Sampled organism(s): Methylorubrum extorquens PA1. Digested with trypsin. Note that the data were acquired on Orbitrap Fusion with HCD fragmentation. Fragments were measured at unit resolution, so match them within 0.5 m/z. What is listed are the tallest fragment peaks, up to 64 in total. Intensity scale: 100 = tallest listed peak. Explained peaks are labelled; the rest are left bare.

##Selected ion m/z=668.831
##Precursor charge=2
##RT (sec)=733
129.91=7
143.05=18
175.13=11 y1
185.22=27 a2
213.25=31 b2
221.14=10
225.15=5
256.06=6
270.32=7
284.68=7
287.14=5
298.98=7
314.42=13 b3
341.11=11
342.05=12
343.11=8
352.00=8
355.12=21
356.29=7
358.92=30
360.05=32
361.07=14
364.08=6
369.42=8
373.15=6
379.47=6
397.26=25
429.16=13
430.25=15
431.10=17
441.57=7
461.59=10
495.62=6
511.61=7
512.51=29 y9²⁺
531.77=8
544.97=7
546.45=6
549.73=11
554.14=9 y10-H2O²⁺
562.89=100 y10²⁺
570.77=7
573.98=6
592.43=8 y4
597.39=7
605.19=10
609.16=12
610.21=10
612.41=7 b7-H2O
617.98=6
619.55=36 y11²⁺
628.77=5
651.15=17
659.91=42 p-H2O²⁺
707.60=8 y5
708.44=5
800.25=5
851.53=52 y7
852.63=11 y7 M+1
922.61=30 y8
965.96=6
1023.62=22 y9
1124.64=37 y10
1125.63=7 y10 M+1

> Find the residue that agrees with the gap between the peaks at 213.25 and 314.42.
Here the gap is 101.17, a match for threonine (T) with its residue mass of 101.05.

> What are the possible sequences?
VLTTAGSDEKC(cam)R [very high]

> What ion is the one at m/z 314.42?
At m/z 314.42: b3, corresponding to the first 3 residues (VLT), charge 1+.

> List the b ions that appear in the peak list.
b2 and b3.

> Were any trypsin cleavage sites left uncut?
The enzyme failed to cut after K10, giving a count of 1.